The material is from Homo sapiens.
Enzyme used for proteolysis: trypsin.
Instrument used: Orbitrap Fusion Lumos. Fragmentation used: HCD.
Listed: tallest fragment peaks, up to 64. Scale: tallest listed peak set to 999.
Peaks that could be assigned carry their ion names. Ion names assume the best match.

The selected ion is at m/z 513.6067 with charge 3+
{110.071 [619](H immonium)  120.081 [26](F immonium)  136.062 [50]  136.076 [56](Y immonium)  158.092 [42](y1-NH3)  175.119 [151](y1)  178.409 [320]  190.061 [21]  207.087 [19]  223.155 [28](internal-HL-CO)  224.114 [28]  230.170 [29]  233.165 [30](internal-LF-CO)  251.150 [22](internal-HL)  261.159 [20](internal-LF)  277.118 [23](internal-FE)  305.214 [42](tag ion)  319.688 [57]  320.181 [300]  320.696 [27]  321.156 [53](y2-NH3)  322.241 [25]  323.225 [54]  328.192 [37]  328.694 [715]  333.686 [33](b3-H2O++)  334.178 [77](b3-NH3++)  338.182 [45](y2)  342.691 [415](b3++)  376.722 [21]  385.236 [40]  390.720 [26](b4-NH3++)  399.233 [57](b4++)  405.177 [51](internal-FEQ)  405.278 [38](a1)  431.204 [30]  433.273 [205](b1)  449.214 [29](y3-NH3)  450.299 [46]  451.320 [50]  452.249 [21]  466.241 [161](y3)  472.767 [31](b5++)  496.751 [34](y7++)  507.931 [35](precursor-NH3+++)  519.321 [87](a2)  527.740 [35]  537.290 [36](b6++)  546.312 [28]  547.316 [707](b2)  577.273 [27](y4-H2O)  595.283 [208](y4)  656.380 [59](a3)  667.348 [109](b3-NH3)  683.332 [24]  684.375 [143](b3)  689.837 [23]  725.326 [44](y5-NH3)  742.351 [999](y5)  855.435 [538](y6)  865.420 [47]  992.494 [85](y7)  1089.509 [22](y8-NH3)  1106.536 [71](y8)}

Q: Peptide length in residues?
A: It has 9 residues.

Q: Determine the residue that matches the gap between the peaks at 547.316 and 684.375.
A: Gap 137.059: histidine (H), residue mass 137.059.

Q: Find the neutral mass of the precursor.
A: Taking the proton mass 1.00728 off the m/z and then multiplying by 3 gives 1537.798 Da.

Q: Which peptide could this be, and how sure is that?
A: [TMTpro]-QNHLFEQYR (99%)